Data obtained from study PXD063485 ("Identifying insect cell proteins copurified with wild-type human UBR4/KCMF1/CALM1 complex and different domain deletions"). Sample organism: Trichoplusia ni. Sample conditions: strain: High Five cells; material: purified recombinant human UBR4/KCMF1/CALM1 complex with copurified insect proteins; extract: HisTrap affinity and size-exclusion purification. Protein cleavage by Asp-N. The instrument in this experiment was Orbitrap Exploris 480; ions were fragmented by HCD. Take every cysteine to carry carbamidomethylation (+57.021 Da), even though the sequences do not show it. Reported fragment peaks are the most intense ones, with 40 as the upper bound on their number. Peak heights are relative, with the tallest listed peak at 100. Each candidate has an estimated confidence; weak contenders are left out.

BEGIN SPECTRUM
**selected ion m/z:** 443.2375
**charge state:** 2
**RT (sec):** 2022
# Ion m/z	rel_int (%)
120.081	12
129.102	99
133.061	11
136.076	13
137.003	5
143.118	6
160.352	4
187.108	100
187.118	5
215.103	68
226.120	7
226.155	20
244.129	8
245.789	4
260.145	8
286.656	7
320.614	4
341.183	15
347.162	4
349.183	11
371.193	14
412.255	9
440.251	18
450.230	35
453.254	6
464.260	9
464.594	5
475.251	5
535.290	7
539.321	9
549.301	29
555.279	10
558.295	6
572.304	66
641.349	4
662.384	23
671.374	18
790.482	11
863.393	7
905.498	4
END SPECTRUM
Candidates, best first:
1. DVVPKDVN, 99%
Mods: none
Theoretical neutral mass: 884.4603 Da
Precursor error: +0.1 ppm
Backbone bonds with an ion: 5 of 7
Residues whose order the peaks leave open: D1-V2, D6-V7
Identified fragments: y1 133.061, y4 475.251, y5 572.304, y5²⁺ 286.656, y6 671.374, b2 215.103, b5 539.321, y5-NH3 555.279, a2 187.108, int(PK) 226.155, int(KD) 244.129, int(PKD) 341.183, int(VPKD) 440.251